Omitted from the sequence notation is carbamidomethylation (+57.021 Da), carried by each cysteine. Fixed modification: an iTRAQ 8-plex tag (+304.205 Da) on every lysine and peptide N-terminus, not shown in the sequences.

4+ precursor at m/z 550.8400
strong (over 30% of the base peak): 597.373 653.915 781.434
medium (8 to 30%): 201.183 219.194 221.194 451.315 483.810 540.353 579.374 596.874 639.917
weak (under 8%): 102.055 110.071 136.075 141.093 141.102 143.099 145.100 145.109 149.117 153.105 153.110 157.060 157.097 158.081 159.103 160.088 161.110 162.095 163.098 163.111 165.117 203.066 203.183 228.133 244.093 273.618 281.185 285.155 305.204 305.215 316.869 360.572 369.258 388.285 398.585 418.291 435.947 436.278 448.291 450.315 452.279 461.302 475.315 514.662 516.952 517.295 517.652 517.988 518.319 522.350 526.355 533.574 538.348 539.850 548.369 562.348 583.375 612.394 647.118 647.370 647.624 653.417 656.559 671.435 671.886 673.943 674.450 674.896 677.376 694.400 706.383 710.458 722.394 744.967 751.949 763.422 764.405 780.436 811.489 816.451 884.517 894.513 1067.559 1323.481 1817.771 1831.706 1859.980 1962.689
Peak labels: 451.315: y1 +K, 579.374: y2 +Q, 694.400: y3 +D, 781.434: y4 +S, 894.513: y5 +I, 369.258: b1^2 +K, 448.291: b3^2 +GT, 483.810: b4^2 +A, 540.353: b5^2 +I, 597.373: b6^2 +N, 653.915: b7^2 +L, 710.458: b8^2 +I, 811.489: b10^2 +SD, 562.348: y2-NH3, 677.376: y3-NH3, 763.422: y4-H2O, 764.405: y4-NH3, 744.967: b9-H2O^2, 203.066: int. SD, 228.133: int. IN, 244.093: int. DQ, 305.215: cleaved tag
Hits:
1. KGTAINLISDQK [very strong]
Modifications: only the fixed ones; Formula: C76[13C]21H170N25[15N]3O28; Calculated mass: 2199.3355 Da; Neutral mass: 2199.331 Da; Order not shown by the fragments: G2-T3

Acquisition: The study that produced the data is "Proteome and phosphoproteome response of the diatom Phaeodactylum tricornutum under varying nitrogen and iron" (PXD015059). Species: Phaeodactylum tricornutum. Sample details: material: cells; fraction: fraction 3. Source instrument: LTQ Orbitrap Velos.